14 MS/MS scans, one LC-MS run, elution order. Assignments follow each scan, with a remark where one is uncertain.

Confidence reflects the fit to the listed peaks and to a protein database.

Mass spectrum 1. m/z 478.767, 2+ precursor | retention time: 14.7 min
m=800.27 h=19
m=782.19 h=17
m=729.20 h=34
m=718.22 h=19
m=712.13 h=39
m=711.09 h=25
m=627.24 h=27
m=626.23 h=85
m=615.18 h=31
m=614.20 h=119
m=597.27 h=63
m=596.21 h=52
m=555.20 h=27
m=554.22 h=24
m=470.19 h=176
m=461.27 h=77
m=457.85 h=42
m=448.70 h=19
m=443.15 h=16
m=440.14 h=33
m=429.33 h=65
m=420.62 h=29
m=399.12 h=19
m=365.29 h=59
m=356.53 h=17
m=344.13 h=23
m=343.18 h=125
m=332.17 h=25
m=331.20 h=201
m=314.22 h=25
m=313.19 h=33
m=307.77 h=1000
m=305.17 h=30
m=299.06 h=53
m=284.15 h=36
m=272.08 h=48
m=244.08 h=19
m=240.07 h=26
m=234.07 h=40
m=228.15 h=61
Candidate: VKDPADRR
Confidence: 0.90
Mods: none | Backbone bonds with an ion: 4 of 7
Fragment matches: b2 = 228.15, y5 2+ = 307.77, y2-H2O = 313.19, y2 = 331.20, b3 = 343.18, y6 2+ = 365.29, b4 = 440.14, y5-H2O = 596.21, y5-NH3 = 597.27, y5 = 614.20, y5 M+1 = 615.18, b6 = 626.23, b6 M+1 = 627.24, y6 = 729.20

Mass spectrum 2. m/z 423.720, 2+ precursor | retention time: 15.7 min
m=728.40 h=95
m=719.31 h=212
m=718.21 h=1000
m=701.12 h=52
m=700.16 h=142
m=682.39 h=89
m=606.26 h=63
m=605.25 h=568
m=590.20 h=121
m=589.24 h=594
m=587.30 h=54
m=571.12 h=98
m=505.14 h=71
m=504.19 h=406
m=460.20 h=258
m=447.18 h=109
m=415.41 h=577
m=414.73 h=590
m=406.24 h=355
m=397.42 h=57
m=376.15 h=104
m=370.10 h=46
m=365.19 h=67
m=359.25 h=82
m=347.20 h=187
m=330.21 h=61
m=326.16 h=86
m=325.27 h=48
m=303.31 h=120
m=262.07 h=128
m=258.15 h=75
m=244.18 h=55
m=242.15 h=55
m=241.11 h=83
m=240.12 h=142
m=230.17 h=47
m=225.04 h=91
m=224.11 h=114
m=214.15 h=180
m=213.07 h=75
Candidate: QLTGANDK
Confidence: 0.98
Mods: none | Backbone bonds with an ion: 7 of 7
Fragment matches: a2 = 214.15, b2-H2O = 224.11, b2 = 242.15, y2 = 262.07, y6 2+ = 303.31, b3-H2O = 325.27, b3-NH3 = 326.16, y3 = 376.15, precursor-H2O 2+ = 414.73, y4 = 447.18, y5 = 504.19, y5 M+1 = 505.14, y6-H2O = 587.30, y6 = 605.25, y6 M+1 = 606.26, b7 = 700.16, b7 M+1 = 701.12, y7 = 718.21, y7 M+1 = 719.31

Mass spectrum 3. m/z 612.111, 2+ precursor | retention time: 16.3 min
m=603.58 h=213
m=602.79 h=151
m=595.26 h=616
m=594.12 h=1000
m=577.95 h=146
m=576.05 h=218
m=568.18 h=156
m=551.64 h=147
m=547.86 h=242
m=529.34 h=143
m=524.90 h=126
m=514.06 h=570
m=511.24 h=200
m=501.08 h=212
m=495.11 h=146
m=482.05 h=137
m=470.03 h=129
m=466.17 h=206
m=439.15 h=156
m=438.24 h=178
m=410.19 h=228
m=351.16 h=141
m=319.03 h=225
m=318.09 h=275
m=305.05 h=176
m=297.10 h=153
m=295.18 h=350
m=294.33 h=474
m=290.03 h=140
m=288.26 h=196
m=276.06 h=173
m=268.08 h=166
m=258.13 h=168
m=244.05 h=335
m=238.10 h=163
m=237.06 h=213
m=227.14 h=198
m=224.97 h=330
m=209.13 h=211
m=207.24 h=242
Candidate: unassigned

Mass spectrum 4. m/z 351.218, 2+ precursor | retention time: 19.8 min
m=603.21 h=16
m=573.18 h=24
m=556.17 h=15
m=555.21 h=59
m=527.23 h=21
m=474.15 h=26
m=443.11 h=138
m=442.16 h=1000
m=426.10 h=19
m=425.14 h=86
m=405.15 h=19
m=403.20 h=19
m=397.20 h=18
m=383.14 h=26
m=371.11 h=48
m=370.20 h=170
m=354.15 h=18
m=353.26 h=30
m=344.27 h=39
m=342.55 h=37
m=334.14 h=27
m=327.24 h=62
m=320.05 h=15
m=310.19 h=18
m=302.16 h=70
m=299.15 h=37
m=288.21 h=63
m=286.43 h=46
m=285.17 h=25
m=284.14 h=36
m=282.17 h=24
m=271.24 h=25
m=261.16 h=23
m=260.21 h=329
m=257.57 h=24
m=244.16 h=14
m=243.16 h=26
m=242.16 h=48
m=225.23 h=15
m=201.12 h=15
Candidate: unassigned

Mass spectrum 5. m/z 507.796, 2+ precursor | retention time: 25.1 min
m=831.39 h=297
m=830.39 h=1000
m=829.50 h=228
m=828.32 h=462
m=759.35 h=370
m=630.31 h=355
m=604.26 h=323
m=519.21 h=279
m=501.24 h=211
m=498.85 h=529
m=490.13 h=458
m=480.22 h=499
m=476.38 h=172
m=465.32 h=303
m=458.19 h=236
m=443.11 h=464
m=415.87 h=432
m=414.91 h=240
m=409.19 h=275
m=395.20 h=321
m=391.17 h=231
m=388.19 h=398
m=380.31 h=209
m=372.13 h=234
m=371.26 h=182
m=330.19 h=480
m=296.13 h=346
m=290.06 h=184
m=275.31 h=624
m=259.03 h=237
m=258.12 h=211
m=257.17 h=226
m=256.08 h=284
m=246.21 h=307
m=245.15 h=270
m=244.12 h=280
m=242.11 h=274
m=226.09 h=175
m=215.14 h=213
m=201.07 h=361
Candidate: RVEEVRAR
Confidence: 0.45
Also possible: something unlisted (prob. 0.55)
Fragment matches: y2 = 246.21, b2 = 256.08, y6 2+ = 380.31, precursor-H2O 2+ = 498.85, y4 = 501.24, y5 = 630.31, y6 = 759.35

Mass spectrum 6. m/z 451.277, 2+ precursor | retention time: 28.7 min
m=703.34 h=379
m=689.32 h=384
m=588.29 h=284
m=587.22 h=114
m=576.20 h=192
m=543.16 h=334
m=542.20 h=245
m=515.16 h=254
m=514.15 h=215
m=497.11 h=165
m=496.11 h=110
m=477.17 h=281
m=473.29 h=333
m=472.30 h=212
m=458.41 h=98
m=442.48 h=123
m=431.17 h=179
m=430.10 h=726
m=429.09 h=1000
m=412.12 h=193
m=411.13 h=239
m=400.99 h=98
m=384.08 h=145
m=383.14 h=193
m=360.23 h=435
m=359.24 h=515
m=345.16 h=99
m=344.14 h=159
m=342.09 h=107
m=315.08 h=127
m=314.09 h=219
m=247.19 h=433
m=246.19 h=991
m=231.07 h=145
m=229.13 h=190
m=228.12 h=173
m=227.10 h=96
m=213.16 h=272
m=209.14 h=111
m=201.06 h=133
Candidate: QKSQALVK
Confidence: 0.35
Also possible: VILVGGSTR (prob. 0.20); something unlisted (prob. 0.45)
More than one peptide fits the precursor and some of the fragments.
Fragment matches, assuming the first: y2-H2O = 228.12, a2 or y2-NH3 = 229.13, y2 = 246.19, b3 = 344.14, y3 = 359.24, precursor-H2O 2+ = 442.48, b4 = 472.30, b5 = 543.16

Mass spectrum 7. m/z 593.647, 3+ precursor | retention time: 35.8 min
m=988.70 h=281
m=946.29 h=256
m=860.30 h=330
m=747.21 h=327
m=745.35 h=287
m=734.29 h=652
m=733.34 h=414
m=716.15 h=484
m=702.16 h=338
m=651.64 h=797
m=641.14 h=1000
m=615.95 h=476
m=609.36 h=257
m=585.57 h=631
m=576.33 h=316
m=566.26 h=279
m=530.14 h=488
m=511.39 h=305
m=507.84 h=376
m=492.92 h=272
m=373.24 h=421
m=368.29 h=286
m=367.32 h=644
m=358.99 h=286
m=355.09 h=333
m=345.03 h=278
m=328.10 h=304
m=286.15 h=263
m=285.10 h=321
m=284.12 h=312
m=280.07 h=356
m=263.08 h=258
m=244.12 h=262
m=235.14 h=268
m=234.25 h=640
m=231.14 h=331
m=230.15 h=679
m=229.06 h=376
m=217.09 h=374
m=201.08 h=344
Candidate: unassigned

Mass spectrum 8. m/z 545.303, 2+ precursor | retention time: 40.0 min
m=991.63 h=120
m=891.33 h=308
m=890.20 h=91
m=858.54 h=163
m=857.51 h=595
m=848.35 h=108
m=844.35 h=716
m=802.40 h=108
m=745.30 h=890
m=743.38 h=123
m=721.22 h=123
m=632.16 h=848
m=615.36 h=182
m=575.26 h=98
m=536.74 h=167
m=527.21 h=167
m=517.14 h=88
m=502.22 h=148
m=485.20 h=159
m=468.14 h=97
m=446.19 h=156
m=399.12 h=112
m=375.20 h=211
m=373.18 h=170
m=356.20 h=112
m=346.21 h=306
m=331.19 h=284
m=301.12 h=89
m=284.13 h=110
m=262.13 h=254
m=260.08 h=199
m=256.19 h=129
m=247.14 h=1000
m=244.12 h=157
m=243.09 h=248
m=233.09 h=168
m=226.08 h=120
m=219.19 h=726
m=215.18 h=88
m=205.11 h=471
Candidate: TMNQLELLK
Confidence: 0.98
Mods: none | Backbone bonds with an ion: 6 of 8
Fragment matches: a2 = 205.11, b2 = 233.09, y2-NH3 = 243.09, y2 = 260.08, y3-NH3 = 356.20, y3 = 373.18, y4-NH3 = 485.20, y4 = 502.22, y5 = 615.36, y6 = 743.38, a7 = 802.40, y7 = 857.51, y7 M+1 = 858.54

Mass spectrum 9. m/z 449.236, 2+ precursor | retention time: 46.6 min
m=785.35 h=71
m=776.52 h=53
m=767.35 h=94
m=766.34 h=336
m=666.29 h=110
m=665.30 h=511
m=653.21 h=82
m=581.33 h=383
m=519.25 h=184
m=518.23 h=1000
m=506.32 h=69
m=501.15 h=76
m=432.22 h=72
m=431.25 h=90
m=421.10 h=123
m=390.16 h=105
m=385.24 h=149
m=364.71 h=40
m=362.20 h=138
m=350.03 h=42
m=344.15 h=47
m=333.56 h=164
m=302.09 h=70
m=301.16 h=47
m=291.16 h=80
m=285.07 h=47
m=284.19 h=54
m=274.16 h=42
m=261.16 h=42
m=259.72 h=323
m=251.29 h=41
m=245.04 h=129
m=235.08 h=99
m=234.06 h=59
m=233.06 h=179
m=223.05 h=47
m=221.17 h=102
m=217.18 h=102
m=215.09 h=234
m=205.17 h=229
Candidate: MTFPFVR
Confidence: 0.90
Mods: none | Backbone bonds with an ion: 5 of 6
Fragment matches: a2 = 205.17, b2-H2O = 215.09, b2 = 233.06, y4 2+ = 259.72, y2 = 274.16, y3 = 421.10, y4-NH3 = 501.15, y4 = 518.23, y4 M+1 = 519.25, y5 = 665.30, y5 M+1 = 666.29, y6 = 766.34, y6 M+1 = 767.35

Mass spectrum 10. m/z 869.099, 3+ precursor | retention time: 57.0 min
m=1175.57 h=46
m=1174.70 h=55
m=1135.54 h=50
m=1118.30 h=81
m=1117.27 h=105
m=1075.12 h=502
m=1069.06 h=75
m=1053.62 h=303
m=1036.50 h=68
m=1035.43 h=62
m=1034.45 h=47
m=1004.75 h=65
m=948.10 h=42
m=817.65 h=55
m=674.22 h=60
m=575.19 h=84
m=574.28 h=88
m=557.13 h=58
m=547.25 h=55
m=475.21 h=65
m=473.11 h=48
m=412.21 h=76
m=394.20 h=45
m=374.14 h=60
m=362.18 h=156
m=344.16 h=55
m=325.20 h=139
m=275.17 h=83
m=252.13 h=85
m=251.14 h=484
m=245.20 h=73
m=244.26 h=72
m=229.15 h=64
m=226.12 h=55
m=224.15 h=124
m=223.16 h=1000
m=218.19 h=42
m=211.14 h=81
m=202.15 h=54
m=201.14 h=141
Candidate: no peptide assigned

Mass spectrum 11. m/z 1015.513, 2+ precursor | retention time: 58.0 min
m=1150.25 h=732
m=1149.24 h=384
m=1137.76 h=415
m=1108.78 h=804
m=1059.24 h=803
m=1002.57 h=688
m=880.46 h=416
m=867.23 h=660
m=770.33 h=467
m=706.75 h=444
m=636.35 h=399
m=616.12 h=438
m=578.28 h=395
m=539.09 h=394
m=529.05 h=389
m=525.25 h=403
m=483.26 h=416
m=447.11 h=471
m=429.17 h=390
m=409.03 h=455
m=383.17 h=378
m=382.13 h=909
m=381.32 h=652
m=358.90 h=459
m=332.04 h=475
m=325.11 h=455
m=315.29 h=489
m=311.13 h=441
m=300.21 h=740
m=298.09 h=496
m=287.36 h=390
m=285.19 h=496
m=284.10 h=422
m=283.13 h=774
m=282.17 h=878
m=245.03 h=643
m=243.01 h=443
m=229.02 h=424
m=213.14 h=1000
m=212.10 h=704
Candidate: none found

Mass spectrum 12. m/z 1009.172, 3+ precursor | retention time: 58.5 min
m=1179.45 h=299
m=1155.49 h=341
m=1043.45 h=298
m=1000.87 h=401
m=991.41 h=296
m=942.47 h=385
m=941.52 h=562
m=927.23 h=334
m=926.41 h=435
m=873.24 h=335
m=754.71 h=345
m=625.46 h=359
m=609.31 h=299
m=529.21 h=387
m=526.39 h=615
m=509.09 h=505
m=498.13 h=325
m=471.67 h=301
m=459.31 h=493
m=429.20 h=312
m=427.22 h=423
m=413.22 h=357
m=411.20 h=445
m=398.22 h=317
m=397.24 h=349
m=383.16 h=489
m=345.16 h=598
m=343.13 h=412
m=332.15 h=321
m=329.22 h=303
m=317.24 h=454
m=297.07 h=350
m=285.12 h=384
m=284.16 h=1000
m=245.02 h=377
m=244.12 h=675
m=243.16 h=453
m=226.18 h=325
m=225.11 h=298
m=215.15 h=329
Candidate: unknown

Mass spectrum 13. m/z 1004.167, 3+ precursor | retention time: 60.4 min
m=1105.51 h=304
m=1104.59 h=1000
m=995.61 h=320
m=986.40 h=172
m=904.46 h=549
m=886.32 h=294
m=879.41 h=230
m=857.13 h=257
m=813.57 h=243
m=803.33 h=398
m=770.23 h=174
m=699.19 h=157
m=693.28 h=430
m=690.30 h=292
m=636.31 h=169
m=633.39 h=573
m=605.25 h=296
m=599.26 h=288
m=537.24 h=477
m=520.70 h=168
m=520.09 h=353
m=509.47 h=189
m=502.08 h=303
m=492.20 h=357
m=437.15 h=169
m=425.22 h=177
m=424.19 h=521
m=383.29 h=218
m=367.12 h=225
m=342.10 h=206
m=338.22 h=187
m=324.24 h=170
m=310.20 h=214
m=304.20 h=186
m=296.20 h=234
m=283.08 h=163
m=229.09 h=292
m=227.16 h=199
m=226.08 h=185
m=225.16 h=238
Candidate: unknown

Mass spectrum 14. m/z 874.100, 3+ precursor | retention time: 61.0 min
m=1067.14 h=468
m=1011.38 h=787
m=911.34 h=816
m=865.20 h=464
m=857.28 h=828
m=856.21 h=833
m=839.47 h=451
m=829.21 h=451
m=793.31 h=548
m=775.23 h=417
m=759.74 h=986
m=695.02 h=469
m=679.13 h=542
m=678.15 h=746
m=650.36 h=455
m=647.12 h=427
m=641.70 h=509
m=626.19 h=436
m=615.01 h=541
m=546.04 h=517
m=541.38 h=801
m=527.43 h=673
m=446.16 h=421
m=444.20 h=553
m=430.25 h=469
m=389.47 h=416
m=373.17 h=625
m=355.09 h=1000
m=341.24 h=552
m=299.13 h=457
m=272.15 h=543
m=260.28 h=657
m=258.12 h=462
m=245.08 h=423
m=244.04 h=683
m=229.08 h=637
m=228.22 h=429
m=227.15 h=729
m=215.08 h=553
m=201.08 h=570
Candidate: DVGTVQSLWEANMDLLKEDSELK
Confidence: 0.90
Mods: none | Backbone bonds with an ion: 7 of 22
Fragment matches: b2 = 215.08, a3 = 244.04, y2 = 260.28, b3 = 272.15, b4 = 373.17, y3 = 389.47, y15 2+ = 911.34, y17 2+ = 1011.38

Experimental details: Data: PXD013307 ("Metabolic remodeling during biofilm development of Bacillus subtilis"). The sample under study is from Bacillus subtilis subsp. subtilis NCIB 3610 = ATCC 6051 = DSM 10. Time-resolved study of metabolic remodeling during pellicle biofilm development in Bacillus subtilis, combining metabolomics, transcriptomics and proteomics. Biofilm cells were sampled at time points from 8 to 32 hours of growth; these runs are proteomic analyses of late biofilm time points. Cleaved with trypsin. These are HCD spectra. The fragment scans are low resolution (about ±0.5 m/z).